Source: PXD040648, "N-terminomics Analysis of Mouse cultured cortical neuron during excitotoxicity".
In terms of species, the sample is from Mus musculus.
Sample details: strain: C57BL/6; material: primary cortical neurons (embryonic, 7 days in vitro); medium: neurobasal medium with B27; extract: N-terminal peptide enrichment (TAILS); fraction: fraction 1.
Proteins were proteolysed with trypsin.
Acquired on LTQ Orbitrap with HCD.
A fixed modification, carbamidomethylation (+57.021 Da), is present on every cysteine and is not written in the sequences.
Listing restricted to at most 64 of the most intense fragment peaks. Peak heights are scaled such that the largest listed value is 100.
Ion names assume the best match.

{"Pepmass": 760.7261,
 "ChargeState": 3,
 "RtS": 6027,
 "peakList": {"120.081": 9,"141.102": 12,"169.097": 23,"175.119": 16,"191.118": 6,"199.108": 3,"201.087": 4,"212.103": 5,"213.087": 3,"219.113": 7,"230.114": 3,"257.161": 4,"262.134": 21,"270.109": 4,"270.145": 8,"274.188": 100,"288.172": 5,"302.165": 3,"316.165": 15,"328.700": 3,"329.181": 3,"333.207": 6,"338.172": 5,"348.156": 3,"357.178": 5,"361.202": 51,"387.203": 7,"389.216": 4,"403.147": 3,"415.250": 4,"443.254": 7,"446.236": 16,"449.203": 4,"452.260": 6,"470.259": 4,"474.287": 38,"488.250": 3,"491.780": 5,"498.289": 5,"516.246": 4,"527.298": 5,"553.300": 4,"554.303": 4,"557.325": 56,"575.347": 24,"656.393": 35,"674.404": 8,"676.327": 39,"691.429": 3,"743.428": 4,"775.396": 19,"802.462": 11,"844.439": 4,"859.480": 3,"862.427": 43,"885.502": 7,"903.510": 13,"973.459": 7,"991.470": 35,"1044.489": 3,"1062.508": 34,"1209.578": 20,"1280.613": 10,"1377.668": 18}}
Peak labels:
* 175.119 = y(1) +R
* 274.188 = y(2) +V
* 389.216 = y(3) +D
* 446.236 = y(4) +G
* 676.327 = y(6) +TE
* 775.396 = y(7) +V
* 862.427 = y(8) +S
* 991.470 = y(9) +E
* 1062.508 = y(10) +A
* 1209.578 = y(11) +F
* 1280.613 = y(12) +A
* 1377.668 = y(13) +P
* 262.134 = b(2) +[+32.0564]-ND
* 361.202 = b(3) +V
* 474.287 = b(4) +I
* 674.404 = b(6) +TV
* 802.462 = b(7) +Q
* 903.510 = b(8) +T
* 257.161 = y(2)-NH3
* 973.459 = y(9)-H2O
* 1044.489 = y(10)-H2O
* 557.325 = b(5)-H2O
* 656.393 = b(6)-H2O
* 885.502 = b(8)-H2O
* 333.207 = a(3)
* 141.102 = internal PA-CO
* 169.097 = internal PA
* 191.118 = internal AF-CO
* 199.108 = internal TP
* 201.087 = internal AE
* 212.103 = internal QT-H2O
* 219.113 = internal AF
* 230.114 = internal QT
* 270.145 = internal TPA
* 316.165 = internal PAF
* 329.181 = internal TVQ
* 348.156 = internal FAE
* 387.203 = internal PAFA
* 403.147 = internal TEGD
* 516.246 = internal PAFAE
* 120.081 = imm. F
Rank 1: [+32.0564]-NDVITVQTPAFAESVTEGDVR, 90%
Chemical formula: C98H154[2H]4N26O36
Theoretical neutral mass: 2279.1583 Da
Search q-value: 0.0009
Source protein: Dihydrolipoyllysine-residue succinyltransferase component of 2-oxoglutarate dehydrogenase complex, mitochondrial (Dlst, Q9D2G2)
Precursor neutral mass: 2279.156 Da